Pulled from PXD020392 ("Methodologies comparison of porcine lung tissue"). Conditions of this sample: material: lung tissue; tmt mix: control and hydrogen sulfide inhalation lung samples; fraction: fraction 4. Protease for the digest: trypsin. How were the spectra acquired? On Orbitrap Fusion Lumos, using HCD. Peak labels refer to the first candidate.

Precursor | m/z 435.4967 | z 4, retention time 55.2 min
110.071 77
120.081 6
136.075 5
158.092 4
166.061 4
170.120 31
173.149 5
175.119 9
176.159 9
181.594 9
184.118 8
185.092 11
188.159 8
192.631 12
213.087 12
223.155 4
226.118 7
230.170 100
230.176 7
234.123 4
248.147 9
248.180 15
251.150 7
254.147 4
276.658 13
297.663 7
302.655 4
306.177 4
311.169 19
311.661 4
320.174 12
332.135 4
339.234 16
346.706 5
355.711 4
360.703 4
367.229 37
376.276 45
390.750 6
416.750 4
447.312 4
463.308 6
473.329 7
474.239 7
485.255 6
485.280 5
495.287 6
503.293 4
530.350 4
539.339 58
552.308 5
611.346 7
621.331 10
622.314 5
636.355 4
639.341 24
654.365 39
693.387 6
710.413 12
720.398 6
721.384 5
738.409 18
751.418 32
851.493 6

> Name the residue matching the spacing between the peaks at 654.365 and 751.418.
Delta = 97.053; match: proline (P) (residue mass 97.053).

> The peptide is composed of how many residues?
11 residues long.

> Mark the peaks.
376.276 y1 +K[TMT6plex] | 539.339 y2 +Y | 654.365 y3 +D | 751.418 y4 +P | 367.229 b1 +[TMT6plex]-H | 184.118 b1(2+) | 495.287 b2 +Q | 248.147 b2(2+) | 552.308 b3 +G | 276.658 b3(2+) | 639.341 b4 +S | 320.174 b4(2+) | 738.409 b5 +V | 851.493 b6 +L | 636.355 y3-18 | 621.331 b4-18 | 622.314 b4-17 | 311.169 b4-18(2+) | 311.661 b4-17(2+) | 720.398 b5-18 | 721.384 b5-17 | 360.703 b5-18(2+) | 339.234 a1 | 611.346 a4 | 710.413 a5 | 185.092 int. PD-28 | 213.087 int. PD | 223.155 int. LH-28 | 251.150 int. LH | 110.071 immonium H | 136.075 immonium Y | 230.170 intact tag

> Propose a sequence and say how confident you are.
[TMT6plex]-HQGSVLHPDYK[TMT6plex]
Match confidence: 99%

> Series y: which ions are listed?
y1, y2, y3 and y4.

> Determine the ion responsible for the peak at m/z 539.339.
m/z: 539.339 | Ion: y2 | Description: the last 2 residues (YK), charge 1+

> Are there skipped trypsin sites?
None present.